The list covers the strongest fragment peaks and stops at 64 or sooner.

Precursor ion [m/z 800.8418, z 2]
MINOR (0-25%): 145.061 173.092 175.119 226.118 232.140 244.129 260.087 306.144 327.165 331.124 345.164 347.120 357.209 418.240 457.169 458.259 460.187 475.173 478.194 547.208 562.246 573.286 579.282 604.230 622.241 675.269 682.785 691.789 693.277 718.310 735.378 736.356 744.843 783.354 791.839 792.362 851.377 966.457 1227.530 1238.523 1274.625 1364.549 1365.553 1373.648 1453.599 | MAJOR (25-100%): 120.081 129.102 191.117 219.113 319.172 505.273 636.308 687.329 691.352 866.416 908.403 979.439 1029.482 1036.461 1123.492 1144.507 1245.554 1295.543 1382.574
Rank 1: FASGDSGAGC[+57.0215]WSVSGR - secure
Mods: carbamidomethylation on C10
Molecular formula: C66H97N21O24S
Monoisotopic mass: 1599.6736 Da
Intensity explained: 68%
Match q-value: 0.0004
Observed mass: 1599.669 Da
Marked peaks:
120.08 imm F
145.06 SG internal
175.12 y1
191.12 a2
219.11 b2
226.12 VSG-H2O internal
232.14 y2
244.13 VSG internal
260.09 SGD internal
306.14 b3
319.17 y3
331.12 ASGD internal
347.12 SGDS internal
418.24 y4
460.19 b5-H2O
475.17 AGC[+57.0215]W internal
478.19 b5
505.27 y5
562.25 y11(2+)
604.23 b7-H2O
622.24 b7
675.27 b8-H2O
682.79 y14-H2O(2+)
691.35 y6
691.79 y14(2+)
693.28 b8
718.31 y15-H2O(2+)
791.84 prec-H2O(2+)
851.38 y7
908.40 y8
979.44 y9
1036.46 y10
1123.49 y11
1238.52 y12
1295.54 y13
1365.55 y14-NH3
1382.57 y14
1453.60 y15

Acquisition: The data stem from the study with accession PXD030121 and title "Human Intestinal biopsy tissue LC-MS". The material is from Homo sapiens. The sample: material: colon biopsy tissue; clinical group: severe ulcerative colitis; treatment: none (no infliximab history). The protease here was trypsin. Data were collected with HCD fragmentation on Orbitrap Exploris 480.